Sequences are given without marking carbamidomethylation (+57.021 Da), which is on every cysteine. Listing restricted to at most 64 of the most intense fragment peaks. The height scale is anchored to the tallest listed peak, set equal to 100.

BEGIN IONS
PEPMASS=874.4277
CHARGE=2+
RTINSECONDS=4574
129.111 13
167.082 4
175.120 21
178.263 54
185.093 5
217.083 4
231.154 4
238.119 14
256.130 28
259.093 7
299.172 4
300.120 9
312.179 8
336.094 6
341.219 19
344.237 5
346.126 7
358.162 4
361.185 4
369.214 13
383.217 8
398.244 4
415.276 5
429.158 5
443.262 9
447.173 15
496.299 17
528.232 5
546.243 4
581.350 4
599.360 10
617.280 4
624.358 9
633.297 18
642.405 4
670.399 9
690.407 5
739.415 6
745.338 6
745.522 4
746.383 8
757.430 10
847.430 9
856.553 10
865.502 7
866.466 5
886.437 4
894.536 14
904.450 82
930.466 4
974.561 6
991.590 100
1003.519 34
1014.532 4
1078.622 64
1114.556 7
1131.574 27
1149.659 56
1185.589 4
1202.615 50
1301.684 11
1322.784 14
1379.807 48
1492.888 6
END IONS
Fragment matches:
ion	m/z
y1+	175.120
y3+	361.185
y6+	633.297
y7+	746.383
y8+	847.430
y9+	904.450
y10+	1003.519
y11+	1131.574
y12+	1202.615
y13+	1301.684
b4+	447.173
b5+	546.243
b6+	617.280
b7+	745.338
y9-H2O+	886.437
y11-NH3+	1114.556
y12-NH3+	1185.589
b3-H2O+	300.120
b4-H2O+	429.158
b5-H2O+	528.232
internal-VAQ	299.172
internal-SEE	346.126
internal-EEV	358.162
internal-VAQV	398.244
Sequence: TSEEVAQVGTISANGER
Assignment confidence: very high
Close rivals: none in contention
Calculated mass: 1746.8384 Da; Cleavages seen: 10 of 16; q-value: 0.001; Organism: Rhizobium etli; Measured neutral mass: 1746.841 Da; Specificity: one end was not made by the enzyme; Order not shown by the fragments: T1-E4, S12-N14, G15-E16

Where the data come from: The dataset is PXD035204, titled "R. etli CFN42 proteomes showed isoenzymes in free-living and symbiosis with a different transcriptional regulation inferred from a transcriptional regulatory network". The analysed material came from Rhizobium etli CFN 42. The sample: strain: CFN42; material: free-living cells; setting: free-living culture; time: 6 h growth; medium: minimal medium with ammonium chloride and succinate. The enzyme used for digestion was trypsin. Mass spectrometer: LTQ. Fragmentation method: HCD.